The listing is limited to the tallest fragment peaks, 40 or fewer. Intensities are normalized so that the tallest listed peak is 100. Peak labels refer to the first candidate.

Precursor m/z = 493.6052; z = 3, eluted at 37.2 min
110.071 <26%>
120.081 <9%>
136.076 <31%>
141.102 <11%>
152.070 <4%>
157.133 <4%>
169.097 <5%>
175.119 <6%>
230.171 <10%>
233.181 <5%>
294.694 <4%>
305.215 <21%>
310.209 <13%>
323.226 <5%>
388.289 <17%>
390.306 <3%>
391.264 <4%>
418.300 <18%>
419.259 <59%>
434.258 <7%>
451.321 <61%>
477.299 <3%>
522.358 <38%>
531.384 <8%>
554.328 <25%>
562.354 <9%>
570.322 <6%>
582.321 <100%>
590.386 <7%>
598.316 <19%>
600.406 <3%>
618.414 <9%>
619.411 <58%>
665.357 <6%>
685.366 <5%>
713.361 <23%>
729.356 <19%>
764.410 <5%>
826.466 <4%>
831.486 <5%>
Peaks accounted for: {"y1 +K[TMTpro]": 451.321, "y2 +A": 522.358, "y3 +P": 619.411, "y3²⁺": 310.209, "b1 +[TMTpro]-N": 419.259, "b2 +Y": 582.321, "b3 +M": 713.361, "a1": 391.264, "a2": 554.328, "a3": 685.366, "internal-PA-CO": 141.102, "internal-PA": 169.097, "Y immonium": 136.076, "whole tag": 305.215}
Proposed peptides:
1) [TMTpro]-NYMM[Oxidation]PAK[TMTpro] (prob. 55%)
2) [TMTpro]-NYM[Oxidation]MPAK[TMTpro] (prob. 40%)
Protein match: Leucine--tRNA ligase, cytoplasmic (LARS1, Q9P2J5) | Residues: 915-921 | Taxon: Homo sapiens | Observed mass: 1477.794 Da

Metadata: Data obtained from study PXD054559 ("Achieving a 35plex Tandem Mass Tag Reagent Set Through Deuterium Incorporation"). Taxon: Homo sapiens. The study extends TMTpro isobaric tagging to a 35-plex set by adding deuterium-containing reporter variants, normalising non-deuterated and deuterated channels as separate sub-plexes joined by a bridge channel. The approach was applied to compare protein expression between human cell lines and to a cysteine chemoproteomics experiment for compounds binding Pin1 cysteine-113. Digestion of the proteins employed trypsin. Fragmentation was carried out by HCD.